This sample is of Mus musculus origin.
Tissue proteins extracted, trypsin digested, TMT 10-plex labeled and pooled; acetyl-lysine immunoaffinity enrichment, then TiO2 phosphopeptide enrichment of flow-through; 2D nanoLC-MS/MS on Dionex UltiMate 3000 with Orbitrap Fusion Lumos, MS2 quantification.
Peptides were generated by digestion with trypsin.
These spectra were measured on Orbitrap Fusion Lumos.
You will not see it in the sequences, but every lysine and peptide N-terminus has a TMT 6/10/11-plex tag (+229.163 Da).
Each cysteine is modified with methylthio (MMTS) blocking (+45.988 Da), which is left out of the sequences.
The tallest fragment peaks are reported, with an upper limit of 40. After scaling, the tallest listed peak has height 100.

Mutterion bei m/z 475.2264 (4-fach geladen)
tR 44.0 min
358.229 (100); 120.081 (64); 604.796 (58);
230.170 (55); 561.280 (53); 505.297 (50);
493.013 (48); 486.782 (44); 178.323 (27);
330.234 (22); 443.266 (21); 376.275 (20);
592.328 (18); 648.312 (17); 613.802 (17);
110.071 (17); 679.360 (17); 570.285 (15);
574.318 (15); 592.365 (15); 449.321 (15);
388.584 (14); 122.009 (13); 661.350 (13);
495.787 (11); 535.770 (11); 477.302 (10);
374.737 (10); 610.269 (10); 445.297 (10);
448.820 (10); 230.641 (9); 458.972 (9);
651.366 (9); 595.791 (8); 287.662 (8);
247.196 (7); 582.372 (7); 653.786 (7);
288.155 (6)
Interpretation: QFSSCSHRFS[Phospho]K
Est. probability: 0.99
Mods: phosphorylation on S10
Chemical formula: C73[13C]8H127N20[15N]2O24PS2
Calculated monoisotopic mass: 1896.8782 Da
Fragment annotation: {"110.07": "imm H", "120.08": "imm F", "230.17": "whole tag", "330.23": "a1", "358.23": "b1", "374.74": "y4-H3PO4^2", "376.28": "y1", "443.27": "y5-H3PO4^2", "445.30": "y2-H3PO4", "477.30": "a2", "486.78": "y6-H3PO4^2", "505.30": "b2", "535.77": "y6^2", "561.28": "y7-H3PO4^2", "574.32": "b3-H2O", "592.33": "b3", "592.37": "y3-H3PO4", "604.80": "y8-H3PO4^2", "610.27": "y7^2", "648.31": "y9-H3PO4^2", "651.37": "a4", "653.79": "y8^2", "661.35": "b4-H2O", "679.36": "b4"}